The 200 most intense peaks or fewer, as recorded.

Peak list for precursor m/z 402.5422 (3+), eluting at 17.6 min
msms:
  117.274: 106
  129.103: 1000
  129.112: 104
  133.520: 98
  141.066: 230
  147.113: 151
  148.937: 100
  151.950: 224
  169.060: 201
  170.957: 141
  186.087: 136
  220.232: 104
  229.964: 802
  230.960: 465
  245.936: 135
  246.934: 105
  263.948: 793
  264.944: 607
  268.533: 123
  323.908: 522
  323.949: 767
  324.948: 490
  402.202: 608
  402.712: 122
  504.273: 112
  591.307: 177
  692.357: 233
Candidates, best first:
1) ANAEKTSGSNVK: very likely, 90%
Modifications: none
Monoisotopic mass: 1204.6048 Da
Matched intensity: 23%
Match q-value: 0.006
Protein match: ATP synthase F(1) complex subunit epsilon, mitochondrial (ATP5F1E, P56381)
Protein's organism: Homo sapiens
Residues the ladder does not order: A1-N2, A3-K5, G8-V11
Interpreted peaks:
- 129.103: y1-H2O
- 692.357: y7
- 169.060: b2-NH3
- 591.307: y6
- 147.113: y1
- 186.087: b2
- 504.273: y5

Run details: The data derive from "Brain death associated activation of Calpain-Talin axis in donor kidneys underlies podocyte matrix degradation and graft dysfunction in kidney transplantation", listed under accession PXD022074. The sample was prepared from Homo sapiens. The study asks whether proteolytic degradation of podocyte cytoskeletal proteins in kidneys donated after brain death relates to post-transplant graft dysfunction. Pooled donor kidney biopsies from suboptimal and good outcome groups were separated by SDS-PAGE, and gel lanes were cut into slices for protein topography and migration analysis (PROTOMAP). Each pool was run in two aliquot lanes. The sample: run type: fraction series; material: kidney cortex biopsy, pooled; fraction: gel slice 24. The peptides come from proteins digested with trypsin. The experiment used Q Exactive HF as its mass spectrometer.